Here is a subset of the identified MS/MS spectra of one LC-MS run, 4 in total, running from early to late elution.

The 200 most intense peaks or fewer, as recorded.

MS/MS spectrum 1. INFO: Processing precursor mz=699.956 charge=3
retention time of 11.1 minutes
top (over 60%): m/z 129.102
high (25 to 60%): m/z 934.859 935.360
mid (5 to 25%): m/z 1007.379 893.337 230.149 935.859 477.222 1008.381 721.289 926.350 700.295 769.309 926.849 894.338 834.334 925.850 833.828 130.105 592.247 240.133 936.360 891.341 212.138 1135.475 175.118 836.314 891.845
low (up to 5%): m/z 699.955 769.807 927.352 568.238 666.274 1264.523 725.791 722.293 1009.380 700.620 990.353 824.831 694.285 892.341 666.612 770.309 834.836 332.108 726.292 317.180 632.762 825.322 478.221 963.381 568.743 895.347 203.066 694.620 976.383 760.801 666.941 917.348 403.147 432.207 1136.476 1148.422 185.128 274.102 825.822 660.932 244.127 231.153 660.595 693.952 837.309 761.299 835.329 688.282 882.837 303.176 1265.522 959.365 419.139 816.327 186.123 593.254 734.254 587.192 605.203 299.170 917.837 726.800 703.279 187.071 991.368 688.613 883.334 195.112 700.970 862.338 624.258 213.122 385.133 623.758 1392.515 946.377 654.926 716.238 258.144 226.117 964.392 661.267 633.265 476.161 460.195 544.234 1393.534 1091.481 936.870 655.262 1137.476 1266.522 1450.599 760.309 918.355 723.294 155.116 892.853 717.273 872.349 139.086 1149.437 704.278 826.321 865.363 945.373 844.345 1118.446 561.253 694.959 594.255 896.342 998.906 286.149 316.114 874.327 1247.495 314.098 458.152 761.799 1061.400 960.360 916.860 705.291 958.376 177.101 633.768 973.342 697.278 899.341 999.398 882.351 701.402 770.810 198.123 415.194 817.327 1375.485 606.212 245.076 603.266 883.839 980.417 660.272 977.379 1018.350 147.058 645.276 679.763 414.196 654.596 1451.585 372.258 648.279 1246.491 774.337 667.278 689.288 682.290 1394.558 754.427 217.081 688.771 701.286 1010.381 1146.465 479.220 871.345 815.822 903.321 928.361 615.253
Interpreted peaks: [(175.118, "y1"), (303.176, "y2"), (477.222, "y3"), (592.247, "y4"), (721.289, "y5"), (836.314, "y6"), (893.337, "y7"), (1007.379, "y8"), (1135.475, "y9"), (568.238, "y9 2+"), (1264.523, "y10"), (632.762, "y10 2+"), (697.278, "y11 2+"), (725.791, "y12 2+"), (769.309, "y13 2+"), (833.828, "y14 2+"), (891.341, "y15 2+"), (934.859, "y16 2+"), (998.906, "y17 2+"), (666.274, "y17 3+"), (230.149, "b2"), (317.180, "b3"), (432.207, "b4"), (561.253, "b5"), (648.279, "b6"), (963.381, "b9"), (1091.481, "b10"), (603.266, "b11 2+"), (286.149, "y2-NH3"), (460.195, "y3-NH3"), (703.279, "y5-H2O"), (990.353, "y8-NH3"), (1118.446, "y9-NH3"), (1247.495, "y10-NH3"), (623.758, "y10-H2O 2+"), (688.771, "y11-NH3 2+"), (760.309, "y13-H2O 2+"), (760.801, "y13-NH3 2+"), (824.831, "y14-H2O 2+"), (825.322, "y14-NH3 2+"), (882.837, "y15-NH3 2+"), (925.850, "y16-H2O 2+"), (926.350, "y16-NH3 2+"), (212.138, "b2-H2O"), (213.122, "b2-NH3"), (299.170, "b3-H2O"), (414.196, "b4-H2O"), (688.282, "b7-NH3"), (816.327, "b8-H2O"), (945.373, "b9-H2O"), (693.952, "prec-H2O 3+"), (694.285, "prec-NH3 3+"), (699.955, "prec 3+"), (187.071, "GE internal"), (203.066, "SD internal"), (217.081, "ES internal"), (240.133, "EK-H2O internal"), (245.076, "DE internal"), (258.144, "EK internal"), (274.102, "ESG internal"), (314.098, "SDE-H2O internal"), (316.114, "GEE internal"), (332.108, "SDE internal"), (403.147, "ESGE internal"), (415.194, "KNGD internal"), (419.139, "SDES internal"), (231.153, "b2 13C"), (478.221, "y3 13C"), (479.220, "y3 13C2"), (568.743, "y9 2+ 13C"), (593.254, "y4 13C"), (594.255, "y4 13C2"), (624.258, "y10-H2O 2+ 13C"), (633.265, "y10 2+ 13C"), (633.768, "y10 2+ 13C2"), (666.612, "y17 3+ 13C"), (666.941, "y17 3+ 13C2"), (667.278, "y17 3+ 13C3"), (689.288, "b7-NH3 13C"), (694.620, "prec-NH3 3+ 13C"), (694.959, "prec-NH3 3+ 13C2"), (700.295, "prec 3+ 13C"), (704.278, "y5-H2O 13C"), (722.293, "y5 13C"), (723.294, "y5 13C2"), (726.292, "y12 2+ 13C"), (761.299, "y13-NH3 2+ 13C"), (761.799, "y13-NH3 2+ 13C2"), (769.807, "y13 2+ 13C"), (770.309, "y13 2+ 13C2"), (770.810, "y13 2+ 13C3"), (817.327, "b8-H2O 13C"), (825.822, "y14-NH3 2+ 13C"), (826.321, "y14-NH3 2+ 13C2"), (834.334, "y14 2+ 13C"), (834.836, "y14 2+ 13C2"), (883.334, "y15-NH3 2+ 13C"), (883.839, "y15-NH3 2+ 13C2"), (891.845, "y15 2+ 13C"), (892.341, "y15 2+ 13C2"), (894.338, "y7 13C"), (895.347, "y7 13C2"), (926.849, "y16-NH3 2+ 13C"), (927.352, "y16-NH3 2+ 13C2"), (935.360, "y16 2+ 13C"), (935.859, "y16 2+ 13C2"), (936.360, "y16 2+ 13C3"), (964.392, "b9 13C"), (1008.381, "y8 13C"), (1009.380, "y8 13C2"), (1010.381, "y8 13C3"), (1136.476, "y9 13C"), (1137.476, "y9 13C2"), (1265.522, "y10 13C"), (1266.522, "y10 13C2")]
Call: TKSDESGEEKNGDEDC[+71.0371]QR
Certainty: fairly confident, 90%
Lower-ranked matches: n/a
From protein: La-related protein 1 (LARP1, Q6PKG0)

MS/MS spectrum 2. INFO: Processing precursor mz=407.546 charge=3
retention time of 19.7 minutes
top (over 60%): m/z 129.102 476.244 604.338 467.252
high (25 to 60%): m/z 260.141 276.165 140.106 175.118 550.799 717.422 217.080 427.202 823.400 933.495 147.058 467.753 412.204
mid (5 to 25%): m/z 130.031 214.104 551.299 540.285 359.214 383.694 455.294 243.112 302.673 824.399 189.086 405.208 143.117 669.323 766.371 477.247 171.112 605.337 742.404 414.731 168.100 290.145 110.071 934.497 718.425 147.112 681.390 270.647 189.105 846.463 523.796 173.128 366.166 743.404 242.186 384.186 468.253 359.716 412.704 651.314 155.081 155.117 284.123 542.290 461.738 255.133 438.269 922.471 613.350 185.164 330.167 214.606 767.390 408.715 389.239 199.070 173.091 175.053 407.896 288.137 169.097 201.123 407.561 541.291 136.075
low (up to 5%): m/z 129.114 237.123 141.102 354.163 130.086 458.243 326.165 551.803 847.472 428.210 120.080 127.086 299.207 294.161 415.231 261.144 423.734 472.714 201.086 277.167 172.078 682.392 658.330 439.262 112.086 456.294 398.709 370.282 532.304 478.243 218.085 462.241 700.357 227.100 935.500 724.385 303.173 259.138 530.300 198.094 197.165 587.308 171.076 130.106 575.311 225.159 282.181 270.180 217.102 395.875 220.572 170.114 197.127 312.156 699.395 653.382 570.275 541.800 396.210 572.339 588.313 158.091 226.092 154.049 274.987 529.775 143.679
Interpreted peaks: [(175.118, "y1"), (276.165, "y2"), (405.208, "y3"), (476.244, "y4"), (604.338, "y5"), (302.673, "y5 2+"), (717.422, "y6"), (359.214, "y6 2+"), (846.463, "y7"), (423.734, "y7 2+"), (933.495, "y8"), (467.252, "y8 2+"), (523.796, "y9 2+"), (288.137, "b2"), (158.091, "y1-NH3"), (259.138, "y2-NH3"), (587.308, "y5-NH3"), (294.161, "y5-NH3 2+"), (414.731, "y7-H2O 2+"), (458.243, "y8-H2O 2+"), (147.058, "a1"), (260.141, "a2"), (312.156, "ISE-H2O internal"), (330.167, "ISE internal"), (112.086, "immonium R-NH3"), (129.114, "immonium R"), (261.144, "a2 13C"), (277.167, "y2 13C"), (303.173, "y5 2+ 13C"), (359.716, "y6 2+ 13C"), (415.231, "y7-H2O 2+ 13C"), (467.753, "y8 2+ 13C"), (468.253, "y8 2+ 13C2"), (477.247, "y4 13C"), (605.337, "y5 13C"), (718.425, "y6 13C"), (847.472, "y7 13C"), (934.497, "y8 13C"), (935.500, "y8 13C2")]
Call: C[+71.0371]ISELKAETR
Certainty: fairly confident, 90%
Lower-ranked matches: n/a
From protein: Nuclear mitotic apparatus protein 1 (NUMA1, Q14980)
Looks chimeric with: KGLVGPELHDR (3+, m/z 407.56): y2 290.145, b3 299.207, y3 427.202, b5 455.294, y4 540.285, b7 681.390, y7 823.400, y8 922.471

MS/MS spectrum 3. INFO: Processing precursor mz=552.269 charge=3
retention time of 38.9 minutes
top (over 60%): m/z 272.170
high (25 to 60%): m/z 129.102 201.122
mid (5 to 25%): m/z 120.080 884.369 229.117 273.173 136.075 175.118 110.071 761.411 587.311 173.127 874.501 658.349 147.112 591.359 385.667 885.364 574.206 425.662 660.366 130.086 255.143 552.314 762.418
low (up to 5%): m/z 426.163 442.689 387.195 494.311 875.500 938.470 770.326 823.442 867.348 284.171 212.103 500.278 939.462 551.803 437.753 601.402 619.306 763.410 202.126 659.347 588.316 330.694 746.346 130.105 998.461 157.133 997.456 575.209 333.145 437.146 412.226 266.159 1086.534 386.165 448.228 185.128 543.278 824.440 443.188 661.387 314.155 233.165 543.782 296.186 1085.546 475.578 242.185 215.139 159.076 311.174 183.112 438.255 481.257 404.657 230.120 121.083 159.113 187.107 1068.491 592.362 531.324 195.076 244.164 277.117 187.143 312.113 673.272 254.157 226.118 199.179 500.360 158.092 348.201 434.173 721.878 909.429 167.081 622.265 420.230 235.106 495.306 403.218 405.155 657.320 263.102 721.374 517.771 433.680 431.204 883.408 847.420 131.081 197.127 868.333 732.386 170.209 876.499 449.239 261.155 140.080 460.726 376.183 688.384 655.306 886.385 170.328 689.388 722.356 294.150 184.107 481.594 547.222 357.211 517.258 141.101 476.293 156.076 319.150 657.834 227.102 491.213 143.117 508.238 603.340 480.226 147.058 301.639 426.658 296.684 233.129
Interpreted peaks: [(175.118, "y1"), (272.170, "y2"), (387.195, "y3"), (500.278, "y4"), (587.311, "y5"), (658.349, "y6"), (722.356, "y12 2+"), (212.103, "b2"), (311.174, "b3"), (448.228, "b4"), (622.265, "b5"), (884.369, "b7"), (442.689, "b7 2+"), (997.456, "b8"), (1068.491, "b9"), (158.092, "y1-NH3"), (255.143, "y2-NH3"), (195.076, "b2-NH3"), (431.204, "b4-NH3"), (867.348, "b7-NH3"), (433.680, "b7-H2O 2+"), (434.173, "b7-NH3 2+"), (184.107, "a2"), (420.230, "a4"), (131.081, "AS-CO internal"), (157.133, "LA-CO internal"), (159.076, "AS internal"), (173.127, "SL-CO internal"), (183.112, "SL-H2O internal"), (185.128, "LA internal"), (197.127, "PV internal"), (201.122, "SL internal"), (229.117, "DL internal"), (235.106, "FD-CO internal"), (263.102, "FD internal"), (312.113, "HC[+71.0371] internal"), (376.183, "FDL internal"), (437.146, "C[+71.0371]FD internal"), (574.206, "HC[+71.0371]FD internal"), (770.326, "PVHC[+71.0371]FD internal"), (110.071, "immonium H"), (120.080, "immonium F"), (121.083, "immonium F 13C"), (202.126, "SL internal 13C"), (230.120, "DL internal 13C"), (273.173, "y2 13C"), (443.188, "b7 2+ 13C"), (575.209, "HC[+71.0371]FD internal 13C"), (588.316, "y5 13C"), (659.347, "y6 13C"), (885.364, "b7 13C"), (998.461, "b8 13C")]
Call: NPVHC[+71.0371]FDLASLDPR
Certainty: fairly confident, 90%
Lower-ranked matches: n/a
From protein: Ribosomal RNA-processing protein 8 (RRP8, O43159)

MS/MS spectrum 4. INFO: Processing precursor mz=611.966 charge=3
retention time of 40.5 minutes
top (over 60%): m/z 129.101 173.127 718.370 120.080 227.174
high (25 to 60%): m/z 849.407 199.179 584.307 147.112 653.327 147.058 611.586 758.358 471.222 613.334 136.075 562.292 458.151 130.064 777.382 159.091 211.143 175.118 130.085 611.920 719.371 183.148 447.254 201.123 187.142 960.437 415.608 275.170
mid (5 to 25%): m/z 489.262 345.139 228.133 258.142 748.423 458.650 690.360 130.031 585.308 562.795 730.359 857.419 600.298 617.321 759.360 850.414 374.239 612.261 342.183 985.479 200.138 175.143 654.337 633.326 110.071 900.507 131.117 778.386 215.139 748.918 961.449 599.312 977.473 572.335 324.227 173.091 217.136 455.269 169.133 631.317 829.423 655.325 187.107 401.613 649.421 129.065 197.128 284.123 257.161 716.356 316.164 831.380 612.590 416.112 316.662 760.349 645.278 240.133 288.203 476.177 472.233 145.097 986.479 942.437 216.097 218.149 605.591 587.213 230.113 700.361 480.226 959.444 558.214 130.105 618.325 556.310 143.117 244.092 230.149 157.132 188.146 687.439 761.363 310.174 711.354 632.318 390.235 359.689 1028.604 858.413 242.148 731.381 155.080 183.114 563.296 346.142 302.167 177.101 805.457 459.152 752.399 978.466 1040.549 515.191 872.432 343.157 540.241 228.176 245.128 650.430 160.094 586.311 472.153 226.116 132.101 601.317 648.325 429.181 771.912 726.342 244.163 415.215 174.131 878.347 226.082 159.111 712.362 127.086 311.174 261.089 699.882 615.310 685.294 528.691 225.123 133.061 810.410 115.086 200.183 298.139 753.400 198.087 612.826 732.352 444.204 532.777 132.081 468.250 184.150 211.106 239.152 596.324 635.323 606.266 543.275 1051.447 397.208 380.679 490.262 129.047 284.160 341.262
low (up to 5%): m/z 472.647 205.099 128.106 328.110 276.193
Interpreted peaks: [(147.112, "y1"), (275.170, "y2"), (374.239, "y3"), (489.262, "y4"), (617.321, "y5"), (718.370, "y6"), (359.689, "y6 2+"), (849.407, "y7"), (977.473, "y8"), (211.143, "b2"), (324.227, "b3"), (455.269, "b4"), (584.307, "b5"), (758.358, "b6"), (857.419, "b7"), (985.479, "b8"), (129.101, "y1-H2O"), (130.085, "y1-NH3"), (257.161, "y2-H2O"), (258.142, "y2-NH3"), (472.233, "y4-NH3"), (599.312, "y5-H2O"), (600.298, "y5-NH3"), (700.361, "y6-H2O"), (959.444, "y8-H2O"), (960.437, "y8-NH3"), (480.226, "y8-H2O 2+"), (183.148, "a2"), (556.310, "a5"), (730.359, "a6"), (829.423, "a7"), (342.183, "PLM internal"), (343.157, "QDV internal"), (345.139, "TQD internal"), (444.204, "TQDV internal"), (471.222, "PLME internal"), (476.177, "MTQD internal"), (184.150, "a2 13C"), (346.142, "TQD internal 13C"), (490.262, "y4 13C"), (585.308, "b5 13C"), (586.311, "b5 13C2"), (618.325, "y5 13C"), (719.371, "y6 13C"), (759.360, "b6 13C"), (850.414, "y7 13C"), (986.479, "b8 13C")]
Call: LPLMEC[+71.0371]VQMTQDVQK
Certainty: fairly confident, 90%
Lower-ranked matches: n/a
From protein: ATP-dependent 6-phosphofructokinase, platelet type (PFKP, Q01813)

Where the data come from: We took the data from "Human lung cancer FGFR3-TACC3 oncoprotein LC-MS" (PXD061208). Origin (species): Homo sapiens. RIPA lysis, anti-FLAG M2 bead immunoprecipitation, FASP trypsin digestion; nanoLC (C18, 60 min gradient) on Orbitrap Exploris 480 with FAIMS (-40/-60 V), DDA HCD, label-free. Conditions of this sample: strain: A549; material: cell lysate immunoprecipitate; extract: anti-FLAG immunoprecipitation. Digested with trypsin. Measured on Orbitrap Exploris 480 (HCD).